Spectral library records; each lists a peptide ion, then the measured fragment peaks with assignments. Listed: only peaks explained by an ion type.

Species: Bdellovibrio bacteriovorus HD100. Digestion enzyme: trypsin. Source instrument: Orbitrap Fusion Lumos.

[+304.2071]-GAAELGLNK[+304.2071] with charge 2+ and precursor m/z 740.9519
[305.214, 54] (whole tag), [362.236, 28] (b1), [433.272, 64] (b2), [451.320, 69] (y1), [504.311, 41] (b3), [565.364, 65] (y2), [633.350, 100] (b4), [732.446, 27] (precursor-NH3(2+)), [735.467, 77] (y4), [746.436, 72] (b5)
[803.460, 65] (b6), [848.551, 53] (y5), [916.543, 62] (b7), [1030.576, 53] (b8), [1048.625, 24] (y7)
ID confidence: 0.99